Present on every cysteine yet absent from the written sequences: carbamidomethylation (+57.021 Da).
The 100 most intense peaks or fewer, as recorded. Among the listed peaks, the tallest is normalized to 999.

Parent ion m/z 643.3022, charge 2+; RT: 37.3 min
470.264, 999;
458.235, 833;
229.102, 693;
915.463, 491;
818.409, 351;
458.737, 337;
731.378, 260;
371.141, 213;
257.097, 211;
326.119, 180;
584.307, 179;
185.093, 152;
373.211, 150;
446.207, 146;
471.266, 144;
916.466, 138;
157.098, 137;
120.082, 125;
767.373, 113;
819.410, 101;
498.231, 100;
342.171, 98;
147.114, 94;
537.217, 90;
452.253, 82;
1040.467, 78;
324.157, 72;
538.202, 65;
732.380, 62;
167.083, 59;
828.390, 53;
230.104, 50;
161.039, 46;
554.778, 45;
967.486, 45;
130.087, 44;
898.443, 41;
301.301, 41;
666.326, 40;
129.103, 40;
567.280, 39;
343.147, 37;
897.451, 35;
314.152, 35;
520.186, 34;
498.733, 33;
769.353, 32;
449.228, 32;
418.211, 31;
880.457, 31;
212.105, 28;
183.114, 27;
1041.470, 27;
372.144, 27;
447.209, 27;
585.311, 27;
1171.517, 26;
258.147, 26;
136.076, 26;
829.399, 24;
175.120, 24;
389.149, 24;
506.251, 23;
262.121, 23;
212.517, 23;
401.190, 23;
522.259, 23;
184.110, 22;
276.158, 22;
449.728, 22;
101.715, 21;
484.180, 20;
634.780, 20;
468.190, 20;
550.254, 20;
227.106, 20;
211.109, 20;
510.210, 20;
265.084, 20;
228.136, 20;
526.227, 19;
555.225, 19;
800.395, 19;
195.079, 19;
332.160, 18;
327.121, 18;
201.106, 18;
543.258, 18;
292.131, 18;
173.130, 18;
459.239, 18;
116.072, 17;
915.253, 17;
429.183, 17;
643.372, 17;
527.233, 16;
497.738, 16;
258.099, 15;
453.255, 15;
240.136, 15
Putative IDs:
1. CLN[Ammonia-loss]PSFNPPEK (fair, 75%)
Neutral mass: 1284.590 Da
Peak annotations:
147.114  y1
276.158  y2
373.211  y3
470.264  y4
584.307  y5
731.378  y6
818.409  y7
915.463  y8
458.235  y8(2+)
371.141  b3
468.190  b4
555.225  b5
129.103  y1-H2O
130.087  y1-NH3
258.147  y2-H2O
452.253  y4-H2O
567.280  y5-NH3
800.395  y7-H2O
897.451  y8-H2O
898.443  y8-NH3
449.228  y8-H2O(2+)
497.738  y9-H2O(2+)
498.231  y9-NH3(2+)
554.778  y10-NH3(2+)
537.217  b5-H2O
538.202  b5-NH3
343.147  a3
527.233  a5
157.098  internal PS-CO
167.083  internal N[Ammonia-loss]P-CO
183.114  internal LN[Ammonia-loss]-CO
184.110  internal NP-CO
185.093  internal PS
195.079  internal N[Ammonia-loss]P
211.109  internal LN[Ammonia-loss]
212.105  internal NP
227.106  internal PE
262.121  internal FN
314.152  internal PSF-H2O
324.157  internal PPE
332.160  internal PSF
446.207  internal PSFN
543.258  internal PSFNP
120.082  Imm-F
372.144  b3+i
447.209  internal PSFN+i
449.728  y8-H2O(2+)+i
453.255  y4-H2O+i
458.737  y8(2+)+i
459.239  y8(2+)+2i
471.266  y4+i
498.733  y9-NH3(2+)+i
585.311  y5+i
732.380  y6+i
819.410  y7+i
916.466  y8+i

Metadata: Taxonomy: Homo sapiens. Proteolysis: trypsin. Fragmentation: HCD; instrument: Q Exactive HF-X.